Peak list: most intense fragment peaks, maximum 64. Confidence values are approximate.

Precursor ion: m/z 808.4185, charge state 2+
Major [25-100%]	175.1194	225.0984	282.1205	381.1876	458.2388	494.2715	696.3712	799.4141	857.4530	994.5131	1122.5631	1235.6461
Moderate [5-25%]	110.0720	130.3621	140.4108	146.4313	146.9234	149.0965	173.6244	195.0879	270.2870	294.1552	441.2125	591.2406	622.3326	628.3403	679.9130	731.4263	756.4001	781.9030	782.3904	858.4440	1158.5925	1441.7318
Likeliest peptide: SHGVLQHTQGLPADR
Est. probability: 0.99
Also possible: none found
Mods: none
Molecular formula: C68H110N24O22
Backbone bonds with an ion: 10 of 14
From protein: Thyroid receptor-interacting protein 6 (TRIP6, Q15654)
Position in protein: 71-85
Organism: Homo sapiens
Order not fixed by the main ion series: S1-H2, G10-L11, P12-D14
Marked peaks:
ion	m/z
H immonium	110.0720
y1	175.1194
internal HG	195.0879
b2	225.0984
b3	282.1205
internal HGV	294.1552
b4	381.1876
y4-NH3	441.2125
y4	458.2388
b5	494.2715
b6	622.3326
y6	628.3403
y13++	696.3712
y7	756.4001
precursor-H2O++	799.4141
y8	857.4530
y9	994.5131
y10	1122.5631
b11	1158.5925
y11	1235.6461
b14	1441.7318

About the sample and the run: The sample derives from Homo sapiens. Fragment ions were generated by HCD.